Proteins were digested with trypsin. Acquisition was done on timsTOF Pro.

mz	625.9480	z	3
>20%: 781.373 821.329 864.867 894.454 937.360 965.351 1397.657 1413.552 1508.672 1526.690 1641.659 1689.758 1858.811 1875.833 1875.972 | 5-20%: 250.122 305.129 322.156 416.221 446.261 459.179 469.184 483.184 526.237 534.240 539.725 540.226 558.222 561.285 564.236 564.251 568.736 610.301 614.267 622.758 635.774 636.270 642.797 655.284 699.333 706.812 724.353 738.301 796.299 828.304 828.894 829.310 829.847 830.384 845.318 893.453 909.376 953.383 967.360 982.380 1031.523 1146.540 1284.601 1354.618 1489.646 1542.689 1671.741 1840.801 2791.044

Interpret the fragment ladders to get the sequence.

The neutral mass of the precursor (m/z 625.9480, 3+) is 1874.822 Da.

y ions read from the C-terminal end; the starting point is water plus a proton (19.018):
y(n) 446.261: +427.243 = residues left unassigned
y(n) 561.285: +115.024 = D
y(n) 724.353: +163.068 = Y
y(n) 781.373: +57.020 = G
y(n) 894.454: +113.081 = L/I
y(n) 1031.523: +137.069 = H
y(n) 1146.540: +115.017 = D
y(n) 1397.657: +251.117 = tentatively H + N, order unknown
y(n) 1526.690: +129.033 = E
y(n) 1689.758: +163.068 = Y
From the last y ion to the whole peptide (MH+): 186.07 = W

b ladder, starting at 1.007 for a proton, read from the N-terminus:
b(n) 845.318: +844.311 = residues left unassigned
b(n) 982.380: +137.062 = H

That gives WYE{251.117}DHLGYD{427.243}; these steps do not settle the rest. I and L are not distinguished.

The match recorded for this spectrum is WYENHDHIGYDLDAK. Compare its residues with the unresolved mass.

- NH: calculated 251.102, observed 251.117
- LDAK: calculated 427.243, observed 427.243
The whole peptide comes to 1874.822 Da, against 1874.822 measured.

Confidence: 0.99
Assigned peaks: y4 446.261; y5 561.285; y6 724.353; y7 781.373; y8 894.454; y9 1031.523; y10 1146.540; y12 1397.657; y12²⁺ 699.333; y13 1526.690; y14 1689.758; b6 845.318; b7 982.380; b13²⁺ 829.847; y13-H2O 1508.672; y14-H2O 1671.741; b6-NH3 828.304; b7-NH3 965.351; b7-NH3²⁺ 483.184; b8-NH3²⁺ 539.725; b11-NH3 1413.552; b13-NH3 1641.659; b13-NH3²⁺ 821.329; a2 322.156; precursor 1875.833; b6-NH3 isotope 829.310